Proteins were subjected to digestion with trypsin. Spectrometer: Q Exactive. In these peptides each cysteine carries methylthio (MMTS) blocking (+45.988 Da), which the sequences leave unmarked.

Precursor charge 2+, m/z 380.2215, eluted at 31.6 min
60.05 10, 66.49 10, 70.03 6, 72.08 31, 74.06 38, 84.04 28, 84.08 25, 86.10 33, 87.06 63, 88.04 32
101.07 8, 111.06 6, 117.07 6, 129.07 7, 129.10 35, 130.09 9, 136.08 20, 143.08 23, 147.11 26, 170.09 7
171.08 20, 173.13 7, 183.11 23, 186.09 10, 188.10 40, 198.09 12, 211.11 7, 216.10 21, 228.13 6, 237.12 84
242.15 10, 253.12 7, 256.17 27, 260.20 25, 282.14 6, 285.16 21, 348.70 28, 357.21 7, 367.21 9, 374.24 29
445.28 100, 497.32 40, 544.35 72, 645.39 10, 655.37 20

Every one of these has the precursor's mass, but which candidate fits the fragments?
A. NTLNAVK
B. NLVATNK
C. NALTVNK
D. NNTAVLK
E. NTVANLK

E, i.e. NTVANLK. In terms of matched b and y ions, the counts are 4 for A, 3 for B, 3 for C, 3 for D and 7 for E.

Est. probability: 0.99
Interpreted peaks:
  147.11 y1
  260.20 y2
  374.24 y3
  445.28 y4
  544.35 y5
  645.39 y6
  216.10 b2
  129.10 y1-H2O
  130.09 y1-NH3
  357.21 y3-NH3
  198.09 b2-H2O
  87.06 a1
  188.10 a2
  186.09 internal-AN
  228.13 internal-NL
  285.16 internal-VAN
  72.08 imm(V)
  74.06 imm(T)
  84.08 imm(K-NH3)
  86.10 imm(L/I)